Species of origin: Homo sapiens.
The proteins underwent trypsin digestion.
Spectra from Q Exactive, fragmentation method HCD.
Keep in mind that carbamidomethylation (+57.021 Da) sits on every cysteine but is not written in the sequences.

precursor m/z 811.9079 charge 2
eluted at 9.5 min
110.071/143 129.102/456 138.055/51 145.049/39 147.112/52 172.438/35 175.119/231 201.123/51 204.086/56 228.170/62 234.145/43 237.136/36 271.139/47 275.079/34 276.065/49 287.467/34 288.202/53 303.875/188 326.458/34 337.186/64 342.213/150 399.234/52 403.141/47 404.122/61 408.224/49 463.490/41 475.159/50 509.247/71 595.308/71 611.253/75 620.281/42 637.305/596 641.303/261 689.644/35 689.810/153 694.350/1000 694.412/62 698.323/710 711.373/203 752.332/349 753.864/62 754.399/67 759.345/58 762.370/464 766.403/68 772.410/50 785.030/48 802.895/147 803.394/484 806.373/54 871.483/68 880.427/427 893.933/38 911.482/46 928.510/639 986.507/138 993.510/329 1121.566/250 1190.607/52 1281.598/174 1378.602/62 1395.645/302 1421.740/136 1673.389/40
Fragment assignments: y1 (175.119), b2 (228.170), internal-NC (275.079), b3 (342.213), internal-NCQ (403.141), y4 (509.247), y5-NH3 (620.281), y5 (637.305), y10 2+ (641.303), y11-NH3 2+ (689.810), y11 2+ (698.323), y6 (752.332), y12-NH3 2+ (753.864), y12 2+ (762.370), parent-H2O 2+ (802.895), parent-NH3 2+ (803.394), b7 (871.483), y7 (880.427), b8 (986.507), y8 (993.510), y9 (1121.566), y10 (1281.598), y11 (1395.645)
Top candidate: VKNCQLKDQGNYR (prob. 99%)
Theoretical neutral mass: 1621.7995 Da; Precursor error: +1.1 ppm; Bond coverage: 10 of 12; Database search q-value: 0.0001; Precursor neutral mass: 1621.801 Da; Order not shown by the fragments: G10-Y12